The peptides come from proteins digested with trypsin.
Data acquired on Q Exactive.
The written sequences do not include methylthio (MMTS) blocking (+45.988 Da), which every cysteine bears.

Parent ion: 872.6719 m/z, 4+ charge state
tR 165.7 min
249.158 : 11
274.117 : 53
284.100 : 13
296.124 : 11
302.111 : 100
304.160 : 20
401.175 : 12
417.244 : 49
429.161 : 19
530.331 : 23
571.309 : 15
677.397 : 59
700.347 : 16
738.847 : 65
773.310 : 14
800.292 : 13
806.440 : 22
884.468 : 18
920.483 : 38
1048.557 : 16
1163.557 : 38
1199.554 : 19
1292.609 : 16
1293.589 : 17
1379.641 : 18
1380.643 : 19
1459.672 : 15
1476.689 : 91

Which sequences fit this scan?
DWVENELEALKLEAEEIPSEDQNEFLLER, 99%

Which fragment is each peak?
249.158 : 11 [unassigned]
274.117 : 53 [a(2)]
284.100 : 13 [b(2)-H2O]
296.124 : 11 [unassigned]
302.111 : 100 [b(2)]
304.160 : 20 [y(2)]
401.175 : 12 [b(3)]
417.244 : 49 [y(3)]
429.161 : 19 [internal-PSED]
530.331 : 23 [y(4)]
571.309 : 15 [unassigned]
677.397 : 59 [y(5)]
700.347 : 16 [unassigned]
738.847 : 65 [y(12)++]
773.310 : 14 [b(6)]
800.292 : 13 [unassigned]
806.440 : 22 [y(6)]
884.468 : 18 [unassigned]
920.483 : 38 [y(7)]
1048.557 : 16 [unassigned]
1163.557 : 38 [y(9)]
1199.554 : 19 [b(10)]
1292.609 : 16 [y(10)]
1293.589 : 17 [unassigned]
1379.641 : 18 [y(11)]
1380.643 : 19 [y(11) isotope]
1459.672 : 15 [y(12)-NH3]
1476.689 : 91 [y(12)]

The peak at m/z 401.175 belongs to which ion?
Peak at m/z 401.175, assigned b(3): the first 3 residues (DWV), charge 1+.

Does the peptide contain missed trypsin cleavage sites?
1; cleavage was missed after K11.